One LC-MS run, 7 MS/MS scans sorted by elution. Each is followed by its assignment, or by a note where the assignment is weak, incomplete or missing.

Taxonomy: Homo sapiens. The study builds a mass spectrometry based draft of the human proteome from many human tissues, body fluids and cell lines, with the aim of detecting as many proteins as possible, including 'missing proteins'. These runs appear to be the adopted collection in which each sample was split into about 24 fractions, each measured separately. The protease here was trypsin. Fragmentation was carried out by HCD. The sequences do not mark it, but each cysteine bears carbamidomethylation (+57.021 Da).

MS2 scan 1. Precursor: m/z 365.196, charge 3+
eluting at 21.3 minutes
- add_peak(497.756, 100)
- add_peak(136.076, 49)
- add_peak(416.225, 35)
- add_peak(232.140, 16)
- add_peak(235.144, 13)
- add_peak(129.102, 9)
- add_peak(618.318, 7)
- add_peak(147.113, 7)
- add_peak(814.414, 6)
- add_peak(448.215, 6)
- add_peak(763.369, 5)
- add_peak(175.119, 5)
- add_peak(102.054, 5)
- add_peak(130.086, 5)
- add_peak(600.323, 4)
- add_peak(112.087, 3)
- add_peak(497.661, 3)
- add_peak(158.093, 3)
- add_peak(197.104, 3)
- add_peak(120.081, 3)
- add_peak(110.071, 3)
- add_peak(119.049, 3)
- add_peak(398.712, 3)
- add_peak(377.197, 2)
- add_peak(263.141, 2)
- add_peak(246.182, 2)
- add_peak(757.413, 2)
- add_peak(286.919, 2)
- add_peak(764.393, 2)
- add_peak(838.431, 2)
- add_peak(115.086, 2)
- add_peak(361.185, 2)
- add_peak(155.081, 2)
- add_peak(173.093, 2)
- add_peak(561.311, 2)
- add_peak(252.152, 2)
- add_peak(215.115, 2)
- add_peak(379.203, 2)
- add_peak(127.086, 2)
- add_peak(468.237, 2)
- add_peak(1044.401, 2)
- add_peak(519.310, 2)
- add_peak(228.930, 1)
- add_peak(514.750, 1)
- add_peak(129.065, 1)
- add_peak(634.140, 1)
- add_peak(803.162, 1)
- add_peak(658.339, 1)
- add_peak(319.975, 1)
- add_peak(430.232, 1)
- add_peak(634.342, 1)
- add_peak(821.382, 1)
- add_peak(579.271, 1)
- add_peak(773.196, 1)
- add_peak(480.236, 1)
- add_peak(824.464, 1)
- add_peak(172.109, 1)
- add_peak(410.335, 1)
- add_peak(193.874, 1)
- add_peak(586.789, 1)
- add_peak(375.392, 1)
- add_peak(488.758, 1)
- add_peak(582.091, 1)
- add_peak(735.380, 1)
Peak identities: {"y9(2+)": 497.756, "imm(Y)": 136.076, "y8(2+)": 416.225, "y2": 232.140, "a2": 235.144, "y6": 618.318, "y8-NH3": 814.414, "y4": 448.215, "y1": 175.119, "imm(E)": 102.054, "imm(R-NH3)": 112.087, "y1-NH3": 158.093, "b2": 263.141, "y3": 361.185, "y2-NH3": 215.115, "y7-NH3(2+)": 379.203}
Sequence: VYGRGLSEGR, 0.99
Modifications: none
Matched intensity: 71%
Residues whose order the peaks leave open: G3-R4, G5-L6

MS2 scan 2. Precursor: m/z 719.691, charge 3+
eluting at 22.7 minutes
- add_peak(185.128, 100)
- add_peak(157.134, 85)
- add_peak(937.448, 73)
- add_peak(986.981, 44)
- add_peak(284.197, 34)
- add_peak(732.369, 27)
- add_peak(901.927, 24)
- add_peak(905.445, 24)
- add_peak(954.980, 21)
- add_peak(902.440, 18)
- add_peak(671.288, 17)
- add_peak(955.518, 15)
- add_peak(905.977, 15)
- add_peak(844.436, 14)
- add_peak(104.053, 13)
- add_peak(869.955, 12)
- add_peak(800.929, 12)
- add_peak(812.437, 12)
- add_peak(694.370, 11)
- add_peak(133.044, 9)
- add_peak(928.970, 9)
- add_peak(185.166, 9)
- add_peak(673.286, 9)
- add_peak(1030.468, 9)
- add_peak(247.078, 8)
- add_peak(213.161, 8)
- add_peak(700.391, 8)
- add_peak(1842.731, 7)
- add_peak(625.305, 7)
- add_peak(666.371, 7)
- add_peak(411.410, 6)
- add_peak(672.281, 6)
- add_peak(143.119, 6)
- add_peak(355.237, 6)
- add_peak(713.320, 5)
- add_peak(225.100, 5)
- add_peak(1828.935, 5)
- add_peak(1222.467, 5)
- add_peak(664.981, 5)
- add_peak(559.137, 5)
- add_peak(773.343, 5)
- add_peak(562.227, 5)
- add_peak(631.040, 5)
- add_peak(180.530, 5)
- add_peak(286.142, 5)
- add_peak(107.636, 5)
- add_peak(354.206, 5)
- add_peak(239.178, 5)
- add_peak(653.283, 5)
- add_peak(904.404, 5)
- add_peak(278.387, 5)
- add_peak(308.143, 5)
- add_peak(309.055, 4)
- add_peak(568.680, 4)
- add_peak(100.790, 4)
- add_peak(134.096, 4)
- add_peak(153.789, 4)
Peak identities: {"b2": 185.128, "a2": 157.134, "y16(2+)": 937.448, "y17(2+)": 986.981, "b3": 284.197, "y12(2+)": 732.369, "y15(2+)": 901.927, "y16-CH4SO(2+)": 905.445, "y17-CH4SO(2+)": 954.980, "b9-H2O": 902.440, "imm(M)": 104.053, "int. LV-CO": 185.166, "int. LV": 213.161, "y16(3+)": 625.305, "b4": 355.237, "int. SH": 225.100, "int. VAD": 286.142}
Sequence: ALVADSHPESERISM[Oxidation]RQSK, 0.60

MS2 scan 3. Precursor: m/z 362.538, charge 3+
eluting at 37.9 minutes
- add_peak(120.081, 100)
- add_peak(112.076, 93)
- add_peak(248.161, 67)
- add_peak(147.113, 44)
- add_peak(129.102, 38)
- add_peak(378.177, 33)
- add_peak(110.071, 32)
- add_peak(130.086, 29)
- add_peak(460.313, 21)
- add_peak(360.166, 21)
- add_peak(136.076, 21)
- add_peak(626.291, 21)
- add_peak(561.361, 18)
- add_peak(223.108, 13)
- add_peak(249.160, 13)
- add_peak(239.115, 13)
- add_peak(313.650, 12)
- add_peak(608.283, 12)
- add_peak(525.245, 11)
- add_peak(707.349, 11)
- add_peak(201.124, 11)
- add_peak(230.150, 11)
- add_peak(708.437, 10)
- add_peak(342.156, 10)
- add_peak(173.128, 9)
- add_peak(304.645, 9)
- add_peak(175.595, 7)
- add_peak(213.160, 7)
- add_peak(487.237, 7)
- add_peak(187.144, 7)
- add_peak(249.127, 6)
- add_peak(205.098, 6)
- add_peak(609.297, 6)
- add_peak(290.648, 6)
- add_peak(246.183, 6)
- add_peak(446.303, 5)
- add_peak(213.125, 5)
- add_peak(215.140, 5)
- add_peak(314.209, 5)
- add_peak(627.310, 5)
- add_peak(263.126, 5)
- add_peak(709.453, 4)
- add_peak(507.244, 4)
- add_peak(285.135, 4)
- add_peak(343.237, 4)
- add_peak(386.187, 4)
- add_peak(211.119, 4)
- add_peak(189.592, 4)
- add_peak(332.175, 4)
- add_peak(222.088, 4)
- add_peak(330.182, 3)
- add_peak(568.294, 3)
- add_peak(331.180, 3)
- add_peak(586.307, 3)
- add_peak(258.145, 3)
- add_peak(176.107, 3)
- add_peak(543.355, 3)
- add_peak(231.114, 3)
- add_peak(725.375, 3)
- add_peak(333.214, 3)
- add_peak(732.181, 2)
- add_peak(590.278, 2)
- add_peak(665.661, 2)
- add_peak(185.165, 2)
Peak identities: {"imm(F)": 120.081, "a1": 112.076, "y2": 248.161, "y1": 147.113, "y1-H2O": 129.102, "b3": 378.177, "imm(H)": 110.071, "y1-NH3": 130.086, "y4": 460.313, "b3-H2O": 360.166, "b5": 626.291, "y5": 561.361, "b2-H2O": 223.108, "int. TH": 239.115, "b5(2+)": 313.650, "b5-H2O": 608.283, "b4": 525.245, "b6-H2O": 707.349, "int. TV": 201.124, "y2-H2O": 230.150, "int. TV-CO": 173.128, "b5-H2O(2+)": 304.645, "int. VL": 213.160, "int. LT-CO": 187.144, "a2": 213.125, "int. LT": 215.140, "int. TVL": 314.209, "b4(2+)": 263.126, "int. HF": 285.135, "y3-H2O": 343.237, "int. TH-CO": 211.119, "b3(2+)": 189.592, "y5-H2O": 543.355, "int. VL-CO": 185.165}
Sequence: [Acetyl]-PTHFTVLTK, 0.99
Modifications: acetylation on the N-terminus
Matched intensity: 81%
Residues whose order the peaks leave open: P1-H3, V6-L7

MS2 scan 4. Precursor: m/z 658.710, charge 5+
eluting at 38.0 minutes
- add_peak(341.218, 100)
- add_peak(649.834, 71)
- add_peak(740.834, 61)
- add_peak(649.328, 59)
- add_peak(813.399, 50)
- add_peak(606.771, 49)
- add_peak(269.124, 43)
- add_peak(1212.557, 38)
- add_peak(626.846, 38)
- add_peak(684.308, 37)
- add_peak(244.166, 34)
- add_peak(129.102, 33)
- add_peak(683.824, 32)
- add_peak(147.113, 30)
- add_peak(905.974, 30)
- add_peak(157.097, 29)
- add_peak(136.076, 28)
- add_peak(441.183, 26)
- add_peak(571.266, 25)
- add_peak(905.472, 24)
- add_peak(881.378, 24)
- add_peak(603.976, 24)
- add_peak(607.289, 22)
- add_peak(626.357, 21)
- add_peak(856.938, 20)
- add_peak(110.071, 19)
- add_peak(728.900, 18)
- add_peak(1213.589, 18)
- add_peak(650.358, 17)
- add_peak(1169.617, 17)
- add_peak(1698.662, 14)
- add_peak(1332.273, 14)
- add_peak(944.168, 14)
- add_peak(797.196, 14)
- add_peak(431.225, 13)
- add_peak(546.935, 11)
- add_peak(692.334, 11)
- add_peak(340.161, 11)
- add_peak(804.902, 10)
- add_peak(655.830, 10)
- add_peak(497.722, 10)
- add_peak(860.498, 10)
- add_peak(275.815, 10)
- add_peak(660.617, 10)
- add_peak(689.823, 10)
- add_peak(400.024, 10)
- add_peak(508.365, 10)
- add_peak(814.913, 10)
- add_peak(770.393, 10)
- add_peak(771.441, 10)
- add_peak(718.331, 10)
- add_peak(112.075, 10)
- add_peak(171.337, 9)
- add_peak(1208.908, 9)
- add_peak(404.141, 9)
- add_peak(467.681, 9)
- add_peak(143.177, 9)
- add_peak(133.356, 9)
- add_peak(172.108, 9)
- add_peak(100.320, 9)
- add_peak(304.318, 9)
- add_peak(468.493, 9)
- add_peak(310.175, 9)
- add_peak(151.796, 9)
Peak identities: {"y3": 341.218, "b13(2+)": 740.834, "y14(2+)": 813.399, "b10(2+)": 606.771, "int. PGN": 269.124, "b10": 1212.557, "y2": 244.166, "y1-H2O": 129.102, "y1": 147.113, "b7(2+)": 441.183, "b9(2+)": 571.266, "y16(3+)": 603.976, "imm(H)": 110.071, "int. TNSK": 431.225, "int. APGN": 340.161, "y14-NH3(2+)": 804.902, "y11(2+)": 655.830, "b8(2+)": 497.722, "y7": 771.441}
Sequence: [Acetyl]-NNDSRDHIFAPGNPSSDLDHTWTNSKPPK, 0.90
Modifications: acetylation on the N-terminus
Matched intensity: 43%
Residues whose order the peaks leave open: N1-H7, P11-N13, P14-S15, S16-L18, D19-W22, T23-K26

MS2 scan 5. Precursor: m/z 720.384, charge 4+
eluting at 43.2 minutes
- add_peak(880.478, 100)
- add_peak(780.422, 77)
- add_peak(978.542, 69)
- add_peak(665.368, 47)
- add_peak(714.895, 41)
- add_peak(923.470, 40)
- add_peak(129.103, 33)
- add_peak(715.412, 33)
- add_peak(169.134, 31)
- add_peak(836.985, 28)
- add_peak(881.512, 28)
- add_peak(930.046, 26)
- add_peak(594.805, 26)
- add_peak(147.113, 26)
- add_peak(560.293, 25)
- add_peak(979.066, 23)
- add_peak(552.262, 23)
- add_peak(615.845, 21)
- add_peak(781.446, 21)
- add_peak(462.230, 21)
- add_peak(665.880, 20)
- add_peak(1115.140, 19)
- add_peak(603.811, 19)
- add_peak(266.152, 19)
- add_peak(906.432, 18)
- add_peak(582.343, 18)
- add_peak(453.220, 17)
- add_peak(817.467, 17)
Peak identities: {"y16(2+)": 880.478, "y14(2+)": 780.422, "y18(2+)": 978.542, "y12(2+)": 665.368, "y13(2+)": 714.895, "b18-NH3(2+)": 923.470, "y1-H2O": 129.103, "y1": 147.113, "b9-NH3(2+)": 453.220}
Sequence: KNGNHVANSPVSIMVVQSEIGDARRAK with an M+1 precursor, 0.40; KN[Deamidated]GNHVANSPVSIMVVQSEIGDARRAK, 0.15

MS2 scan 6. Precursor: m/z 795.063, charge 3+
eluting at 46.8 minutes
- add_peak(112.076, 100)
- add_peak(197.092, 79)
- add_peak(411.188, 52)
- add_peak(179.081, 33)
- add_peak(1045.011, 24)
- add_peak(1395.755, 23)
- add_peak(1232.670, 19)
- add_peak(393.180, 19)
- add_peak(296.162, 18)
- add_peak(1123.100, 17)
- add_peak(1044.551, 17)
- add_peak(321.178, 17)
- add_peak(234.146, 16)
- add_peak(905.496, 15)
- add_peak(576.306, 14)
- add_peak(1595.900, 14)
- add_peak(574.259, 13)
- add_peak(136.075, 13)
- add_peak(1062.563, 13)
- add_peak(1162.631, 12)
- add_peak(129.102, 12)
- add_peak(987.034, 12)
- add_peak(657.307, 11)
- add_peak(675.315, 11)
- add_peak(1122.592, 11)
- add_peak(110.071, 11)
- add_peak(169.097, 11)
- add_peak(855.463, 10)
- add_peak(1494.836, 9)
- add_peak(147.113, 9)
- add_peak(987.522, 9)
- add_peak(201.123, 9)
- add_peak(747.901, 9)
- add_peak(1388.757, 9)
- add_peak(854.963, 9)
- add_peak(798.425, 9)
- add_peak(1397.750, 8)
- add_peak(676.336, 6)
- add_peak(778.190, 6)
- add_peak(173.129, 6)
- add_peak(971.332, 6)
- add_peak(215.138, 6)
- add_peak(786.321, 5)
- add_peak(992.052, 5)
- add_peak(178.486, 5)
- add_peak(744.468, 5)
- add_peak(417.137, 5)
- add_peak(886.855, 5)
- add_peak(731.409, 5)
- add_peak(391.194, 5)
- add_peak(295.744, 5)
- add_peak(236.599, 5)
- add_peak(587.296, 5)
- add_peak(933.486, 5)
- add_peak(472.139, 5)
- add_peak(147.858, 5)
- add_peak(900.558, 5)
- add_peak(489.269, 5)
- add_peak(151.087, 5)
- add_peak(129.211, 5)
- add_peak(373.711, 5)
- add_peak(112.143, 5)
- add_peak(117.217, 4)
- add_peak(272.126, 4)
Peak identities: {"a1": 112.076, "b2": 197.092, "b4": 411.188, "b2-H2O": 179.081, "b4-H2O": 393.180, "b3": 296.162, "y3": 321.178, "y2": 234.146, "y6": 576.306, "b5": 574.259, "imm(Y)": 136.075, "y1-H2O": 129.102, "a2": 169.097, "y17(2+) M+1": 855.463, "y1": 147.113, "int. TV": 201.123, "y17(2+)": 854.963, "int. TV-CO": 173.129, "int. TI": 215.138, "y5": 489.269, "int. GVD": 272.126}
Sequence: [Acetyl]-PGVDYTITVYAVTGRGDSPASSK, 0.90
Modifications: acetylation on the N-terminus
Matched intensity: 54%
Residues whose order the peaks leave open: P1-G2, I7-D17, P19-A20

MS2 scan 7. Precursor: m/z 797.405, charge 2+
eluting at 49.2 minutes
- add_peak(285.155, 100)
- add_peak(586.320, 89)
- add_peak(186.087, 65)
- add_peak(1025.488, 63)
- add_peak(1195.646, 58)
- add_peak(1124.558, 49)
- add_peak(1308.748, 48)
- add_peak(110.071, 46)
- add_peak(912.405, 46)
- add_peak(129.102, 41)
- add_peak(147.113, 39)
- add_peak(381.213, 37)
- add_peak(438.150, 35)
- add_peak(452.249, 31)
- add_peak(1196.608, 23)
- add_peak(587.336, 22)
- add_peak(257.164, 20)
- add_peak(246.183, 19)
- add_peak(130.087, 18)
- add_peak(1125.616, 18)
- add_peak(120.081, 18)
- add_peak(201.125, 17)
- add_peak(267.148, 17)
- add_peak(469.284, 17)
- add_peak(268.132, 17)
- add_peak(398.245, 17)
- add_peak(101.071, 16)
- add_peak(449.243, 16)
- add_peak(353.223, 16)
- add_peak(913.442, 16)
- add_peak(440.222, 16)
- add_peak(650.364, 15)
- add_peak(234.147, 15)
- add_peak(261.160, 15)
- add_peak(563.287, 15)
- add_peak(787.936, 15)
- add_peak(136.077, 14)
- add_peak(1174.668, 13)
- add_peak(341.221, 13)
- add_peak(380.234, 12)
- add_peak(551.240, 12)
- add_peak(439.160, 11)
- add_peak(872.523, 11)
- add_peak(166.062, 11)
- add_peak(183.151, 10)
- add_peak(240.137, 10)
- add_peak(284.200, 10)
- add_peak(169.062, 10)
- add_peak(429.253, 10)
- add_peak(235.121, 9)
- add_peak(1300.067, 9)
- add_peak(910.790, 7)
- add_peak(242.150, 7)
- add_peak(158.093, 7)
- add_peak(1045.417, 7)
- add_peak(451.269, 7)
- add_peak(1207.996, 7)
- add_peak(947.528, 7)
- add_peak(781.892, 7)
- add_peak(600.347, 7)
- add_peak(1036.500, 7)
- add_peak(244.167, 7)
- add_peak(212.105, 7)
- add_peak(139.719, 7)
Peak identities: {"b3": 285.155, "b2": 186.087, "y9": 1025.488, "y10": 1124.558, "y8": 912.405, "y1-H2O": 129.102, "y1": 147.113, "b4-NH3": 381.213, "b5-NH3": 452.249, "a3": 257.164, "y1-NH3": 130.087, "b3-H2O": 267.148, "b5": 469.284, "b3-NH3": 268.132, "b4": 398.245, "a1": 101.071, "y4": 449.243, "y2": 261.160, "imm(Y)": 136.077, "int. GVLA": 341.221, "b4-H2O": 380.234, "b2-NH3": 169.062, "a2": 158.093, "b5-H2O": 451.269}
Sequence: QGVLAVIDAYNTSNK with an M+1 precursor, 0.90
Modifications: none
Matched intensity: 50%
Residues whose order the peaks leave open: Q1-G2, D8-N11, T12-S13